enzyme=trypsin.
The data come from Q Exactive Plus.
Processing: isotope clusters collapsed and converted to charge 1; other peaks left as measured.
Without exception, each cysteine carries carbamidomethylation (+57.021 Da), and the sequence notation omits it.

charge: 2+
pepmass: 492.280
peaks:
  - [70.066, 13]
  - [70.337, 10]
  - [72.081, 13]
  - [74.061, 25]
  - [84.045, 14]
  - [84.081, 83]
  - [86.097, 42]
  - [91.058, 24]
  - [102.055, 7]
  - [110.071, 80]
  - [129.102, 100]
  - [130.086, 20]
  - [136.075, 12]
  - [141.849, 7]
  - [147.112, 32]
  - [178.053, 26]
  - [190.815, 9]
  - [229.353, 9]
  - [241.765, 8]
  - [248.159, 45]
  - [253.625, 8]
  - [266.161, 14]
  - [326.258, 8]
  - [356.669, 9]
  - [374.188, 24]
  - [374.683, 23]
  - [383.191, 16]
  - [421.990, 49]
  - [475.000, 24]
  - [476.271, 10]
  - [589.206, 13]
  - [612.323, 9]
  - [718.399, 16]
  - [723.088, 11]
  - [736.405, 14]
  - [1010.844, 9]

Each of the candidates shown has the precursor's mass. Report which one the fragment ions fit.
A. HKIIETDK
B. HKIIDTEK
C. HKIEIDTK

C - HKIEIDTK.

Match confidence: 0.99
Ions assigned: T immonium at 74.061 | E-H2O immonium at 84.045 | K-NH3 immonium at 84.081 | L/I immonium at 86.097 | E immonium at 102.055 | H immonium at 110.071 | y1-H2O at 129.102 | y1-NH3 at 130.086 | y1 at 147.112 | y2 at 248.159 | b2 at 266.161 | y4 at 476.271 | y6 at 718.399 | b6 at 736.405